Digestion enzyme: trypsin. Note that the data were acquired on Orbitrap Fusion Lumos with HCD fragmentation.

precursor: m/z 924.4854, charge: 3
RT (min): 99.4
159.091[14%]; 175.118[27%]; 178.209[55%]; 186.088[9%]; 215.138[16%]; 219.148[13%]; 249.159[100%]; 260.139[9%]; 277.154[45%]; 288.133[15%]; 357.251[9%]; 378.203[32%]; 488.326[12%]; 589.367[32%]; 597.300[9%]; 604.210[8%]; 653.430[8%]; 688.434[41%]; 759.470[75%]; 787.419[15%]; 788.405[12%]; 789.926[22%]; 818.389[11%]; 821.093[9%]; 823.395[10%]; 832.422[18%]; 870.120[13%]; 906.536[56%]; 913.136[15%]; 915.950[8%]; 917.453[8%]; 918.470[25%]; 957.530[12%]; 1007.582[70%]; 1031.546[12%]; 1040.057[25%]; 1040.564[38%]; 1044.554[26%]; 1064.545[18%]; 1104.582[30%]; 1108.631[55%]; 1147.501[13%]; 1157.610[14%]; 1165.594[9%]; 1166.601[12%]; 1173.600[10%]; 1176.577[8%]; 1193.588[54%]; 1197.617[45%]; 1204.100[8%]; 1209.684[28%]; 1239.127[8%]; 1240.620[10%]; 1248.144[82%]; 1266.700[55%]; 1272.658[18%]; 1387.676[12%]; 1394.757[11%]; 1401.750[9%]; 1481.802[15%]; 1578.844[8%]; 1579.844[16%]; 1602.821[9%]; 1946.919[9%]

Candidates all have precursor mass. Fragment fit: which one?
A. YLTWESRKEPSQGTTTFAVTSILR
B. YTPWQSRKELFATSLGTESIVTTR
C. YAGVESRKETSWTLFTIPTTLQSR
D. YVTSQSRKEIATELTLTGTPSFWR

Candidate A. Counting the matched b and y ions gives 23 for A, 3 for B, 1 for C and 4 for D.

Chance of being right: 0.99
Peak identities:
y1 175.118
y4 488.326
y5 589.367
y6 688.434
y7 759.470
y8 906.536
y9 1007.582
y10 1108.631
y11 1209.684
y12 1266.700
y13 1394.757
y14 1481.802
y15 1578.844
y15++ 789.926
y19++ 1040.057
y20++ 1104.582
y21++ 1197.617
y22++ 1248.144
b2 277.154
b3 378.203
b8 1064.545
b9 1193.588
b9++ 597.300
y19-NH3++ 1031.546
y22-H2O++ 1239.127
b9-NH3 1176.577
b14-H2O++ 823.395
a2 249.159
a9 1165.594
parent-H2O+++ 918.470
internal QG 186.088
internal LT 215.138
internal TW-CO 260.139
internal TW 288.133
immonium W 159.091
y19++ isotope 1040.564
a9 isotope 1166.601
y15 isotope 1579.844